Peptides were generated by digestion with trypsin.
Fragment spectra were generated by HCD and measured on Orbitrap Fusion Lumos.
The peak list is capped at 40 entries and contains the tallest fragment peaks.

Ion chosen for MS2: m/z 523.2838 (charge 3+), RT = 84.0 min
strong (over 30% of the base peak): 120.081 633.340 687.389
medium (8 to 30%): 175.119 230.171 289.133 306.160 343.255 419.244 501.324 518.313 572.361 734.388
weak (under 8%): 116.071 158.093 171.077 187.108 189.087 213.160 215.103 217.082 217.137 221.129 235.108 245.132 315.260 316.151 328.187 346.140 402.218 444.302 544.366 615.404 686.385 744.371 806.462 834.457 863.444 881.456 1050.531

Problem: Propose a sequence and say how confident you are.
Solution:
- [+229.1629]-ITGADFTDVLMR: 99%

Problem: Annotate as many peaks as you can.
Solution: 120.081: immonium F | 158.093: y1-NH3 | 175.119: y1 | 187.108: internal DV-CO | 189.087: internal TD-CO | 213.160: internal VL | 215.103: internal DV | 217.082: internal TD | 217.137: internal LM-CO | 230.171: intact tag | 245.132: internal LM | 289.133: y2-NH3 | 306.160: y2 | 315.260: a1 | 316.151: internal TDV | 328.187: internal DVL | 343.255: b1 | 402.218: y3-NH3 | 419.244: y3 | 444.302: b2 | 501.324: b3 | 518.313: y4 | 544.366: a4 | 572.361: b4 | 633.340: y5 | 687.389: b5 | 734.388: y6 | 806.462: a6 | 834.457: b6 | 863.444: y7-H2O | 881.456: y7 | 1050.531: b8

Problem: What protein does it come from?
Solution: Pentapeptide repeat (Synpcc7942_0313, Q31RH4), residues 130 to 141.